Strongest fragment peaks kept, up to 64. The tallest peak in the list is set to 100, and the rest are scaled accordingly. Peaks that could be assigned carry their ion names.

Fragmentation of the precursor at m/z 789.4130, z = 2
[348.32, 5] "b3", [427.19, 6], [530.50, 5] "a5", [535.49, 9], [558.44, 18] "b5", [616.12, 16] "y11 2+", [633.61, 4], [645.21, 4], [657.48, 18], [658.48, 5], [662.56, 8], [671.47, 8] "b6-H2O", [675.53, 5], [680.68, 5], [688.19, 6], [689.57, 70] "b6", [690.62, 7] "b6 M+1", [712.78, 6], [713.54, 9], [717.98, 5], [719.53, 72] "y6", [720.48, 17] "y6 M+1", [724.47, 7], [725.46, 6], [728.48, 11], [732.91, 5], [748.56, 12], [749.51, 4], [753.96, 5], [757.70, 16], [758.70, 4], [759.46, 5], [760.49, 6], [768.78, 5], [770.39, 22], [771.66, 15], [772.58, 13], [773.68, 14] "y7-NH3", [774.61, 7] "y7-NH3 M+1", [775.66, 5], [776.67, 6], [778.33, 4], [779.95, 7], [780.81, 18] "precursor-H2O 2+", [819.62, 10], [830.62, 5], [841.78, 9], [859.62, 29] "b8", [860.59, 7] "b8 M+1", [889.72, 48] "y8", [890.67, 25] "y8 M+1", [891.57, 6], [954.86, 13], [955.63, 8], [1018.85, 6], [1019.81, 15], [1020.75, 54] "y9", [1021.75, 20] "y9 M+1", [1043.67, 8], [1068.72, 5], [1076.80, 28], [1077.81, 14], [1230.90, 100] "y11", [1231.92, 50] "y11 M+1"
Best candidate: ISM[+15.9949]PIMVAPTAFQR (very likely)
PTMs: oxidation on M3 | Calculated monoisotopic mass: 1576.8106 Da | Error: +0.6 ppm | Bonds covered: 4 of 13 | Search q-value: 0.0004 | From protein: (S)-2-hydroxy-acid oxidase (SELMODRAFT_266585, D8QNN2) | Location: 73-86 | Organism: Selaginella moellendorffii | Neutral mass: 1576.811 Da | Order not shown by the fragments: I1-M3, P4-I5, V7-A8, P9-R14

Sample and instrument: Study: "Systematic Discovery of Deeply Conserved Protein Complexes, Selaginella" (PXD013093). Organism(s): Selaginella moellendorffii. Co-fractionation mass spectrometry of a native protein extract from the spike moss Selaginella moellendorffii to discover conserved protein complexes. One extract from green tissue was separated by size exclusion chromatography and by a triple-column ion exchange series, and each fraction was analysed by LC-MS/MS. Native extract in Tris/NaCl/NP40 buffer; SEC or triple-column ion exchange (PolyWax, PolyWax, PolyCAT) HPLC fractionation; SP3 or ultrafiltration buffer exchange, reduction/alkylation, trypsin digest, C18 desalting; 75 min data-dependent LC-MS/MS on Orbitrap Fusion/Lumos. Conditions of this sample: run type: fraction series; material: green tissue; extract: native protein extract, size exclusion chromatography; fraction: SEC fraction 30. The proteins had been digested by trypsin. Instrument for these spectra: Orbitrap Fusion Lumos. Fragments were measured at unit resolution, so match them within 0.5 m/z.